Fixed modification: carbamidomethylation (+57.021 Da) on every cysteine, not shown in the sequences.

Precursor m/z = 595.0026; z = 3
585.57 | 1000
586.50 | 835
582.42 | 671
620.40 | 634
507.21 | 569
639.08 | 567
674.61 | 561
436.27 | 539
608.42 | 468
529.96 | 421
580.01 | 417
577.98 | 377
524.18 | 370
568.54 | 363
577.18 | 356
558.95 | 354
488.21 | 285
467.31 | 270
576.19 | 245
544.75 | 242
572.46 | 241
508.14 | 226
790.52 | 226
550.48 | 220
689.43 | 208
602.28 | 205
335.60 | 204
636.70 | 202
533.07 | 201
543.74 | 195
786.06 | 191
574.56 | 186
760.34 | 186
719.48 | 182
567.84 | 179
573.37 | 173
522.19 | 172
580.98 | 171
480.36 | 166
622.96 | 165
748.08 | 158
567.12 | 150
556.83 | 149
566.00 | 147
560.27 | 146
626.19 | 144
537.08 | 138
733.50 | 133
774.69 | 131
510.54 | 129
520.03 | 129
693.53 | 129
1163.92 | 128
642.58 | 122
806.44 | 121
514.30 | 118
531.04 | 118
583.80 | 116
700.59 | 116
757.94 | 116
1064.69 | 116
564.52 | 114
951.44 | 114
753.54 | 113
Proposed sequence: LVAGAGVPQLSAVLACTR (0.90)
PTMs: only the fixed ones; Chemical formula: C77H135N23O23S; Calculated monoisotopic mass: 1781.9822 Da; Intensity explained: 33%; Cleavages seen: 7 of 17; Species: Trypanosoma brucei; Neutral mass: 1781.986 Da; Order taken from the database: L1-V2, A3-V7, P8-S11, C16-R18
Annotation:
| m/z | ion |
|---|---|
| 436.27 | y3 |
| 507.21 | y4 |
| 620.40 | y5 |
| 719.48 | y6 |
| 790.52 | y7 |
| 608.42 | y11(2+) |
| 786.06 | y16(2+) |
| 568.54 | b7 |
| 1064.69 | b12 |
| 533.07 | b12(2+) |
| 582.42 | b13(2+) |
| 639.08 | b14(2+) |
| 674.61 | b15(2+) |
| 508.14 | y4 13C |

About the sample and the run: The sample is from Trypanosoma brucei brucei TREU927. Sample conditions: strain: TREU927; material: affinity-purified mitoribosomal small subunit assembly intermediate. The peptides come from proteins digested with trypsin. The spectra were recorded on LTQ Orbitrap Elite. MS2 resolution: low (0.5 m/z tolerance).